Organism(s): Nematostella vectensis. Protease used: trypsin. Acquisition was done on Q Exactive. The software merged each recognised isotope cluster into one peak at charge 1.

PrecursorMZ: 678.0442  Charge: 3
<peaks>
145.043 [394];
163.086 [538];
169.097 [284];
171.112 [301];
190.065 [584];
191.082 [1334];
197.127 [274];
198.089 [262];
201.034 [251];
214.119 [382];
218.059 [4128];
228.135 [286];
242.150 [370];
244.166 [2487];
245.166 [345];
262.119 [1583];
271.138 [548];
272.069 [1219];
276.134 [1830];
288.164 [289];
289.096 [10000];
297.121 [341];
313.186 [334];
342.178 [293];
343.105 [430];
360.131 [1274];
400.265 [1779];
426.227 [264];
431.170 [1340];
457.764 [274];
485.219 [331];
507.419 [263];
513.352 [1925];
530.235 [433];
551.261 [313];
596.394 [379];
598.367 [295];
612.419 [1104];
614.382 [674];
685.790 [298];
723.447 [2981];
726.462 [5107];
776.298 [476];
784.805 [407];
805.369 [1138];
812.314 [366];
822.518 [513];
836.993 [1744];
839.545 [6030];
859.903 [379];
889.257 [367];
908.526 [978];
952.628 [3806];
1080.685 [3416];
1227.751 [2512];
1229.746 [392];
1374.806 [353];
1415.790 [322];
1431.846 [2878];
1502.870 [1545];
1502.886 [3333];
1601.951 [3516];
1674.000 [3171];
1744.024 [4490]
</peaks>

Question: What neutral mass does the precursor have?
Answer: Using (m/z − 1.00728) × 3, the mass is 2031.111 Da.

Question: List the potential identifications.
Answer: C[Carbamidomethyl]GAAAVAGFFQILNVLRPK
Estimated confidence: 99%

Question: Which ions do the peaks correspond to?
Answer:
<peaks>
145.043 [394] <unassigned>;
163.086 [538] <unassigned>;
169.097 [284] <unassigned>;
171.112 [301] <internal AV>;
190.065 [584] <a2+>;
191.082 [1334] <unassigned>;
197.127 [274] <unassigned>;
198.089 [262] <unassigned>;
201.034 [251] <unassigned>;
214.119 [382] <internal NV>;
218.059 [4128] <b2+>;
228.135 [286] <internal LN>;
242.150 [370] <internal QI>;
244.166 [2487] <y2+>;
245.166 [345] <unassigned>;
262.119 [1583] <unassigned>;
271.138 [548] <internal GAAA>;
272.069 [1219] <unassigned>;
276.134 [1830] <internal FQ>;
288.164 [289] <unassigned>;
289.096 [10000] <b3+>;
297.121 [341] <unassigned>;
313.186 [334] <internal AAAV>;
342.178 [293] <unassigned>;
343.105 [430] <unassigned>;
360.131 [1274] <b4+>;
400.265 [1779] <y3+>;
426.227 [264] <unassigned>;
431.170 [1340] <b5+>;
457.764 [274] <unassigned>;
485.219 [331] <unassigned>;
507.419 [263] <unassigned>;
513.352 [1925] <y4+>;
530.235 [433] <b6+>;
551.261 [313] <unassigned>;
596.394 [379] <unassigned>;
598.367 [295] <unassigned>;
612.419 [1104] <y5+>;
614.382 [674] <y10++>;
685.790 [298] <unassigned>;
723.447 [2981] <unassigned>;
726.462 [5107] <y6+>;
776.298 [476] <unassigned>;
784.805 [407] <unassigned>;
805.369 [1138] <b9+>;
812.314 [366] <unassigned>;
822.518 [513] <y7-NH3+>;
836.993 [1744] <y15++>;
839.545 [6030] <y7+>;
859.903 [379] <unassigned>;
889.257 [367] <unassigned>;
908.526 [978] <unassigned>;
952.628 [3806] <y8+>;
1080.685 [3416] <y9+>;
1227.751 [2512] <y10+>;
1229.746 [392] <unassigned>;
1374.806 [353] <unassigned>;
1415.790 [322] <unassigned>;
1431.846 [2878] <y12+>;
1502.870 [1545] <unassigned>;
1502.886 [3333] <y13+>;
1601.951 [3516] <y14+>;
1674.000 [3171] <unassigned>;
1744.024 [4490] <y16+>
</peaks>

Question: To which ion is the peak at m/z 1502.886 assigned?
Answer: The ion y13+ accounts for m/z 1502.886: the last 13 residues (AGFFQILNVLRPK), charge 1+.

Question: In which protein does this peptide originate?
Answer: Cytosol aminopeptidase domain-containing protein (NEMVEDRAFT_v1g189660, A7SGM8), residues 290 to 308.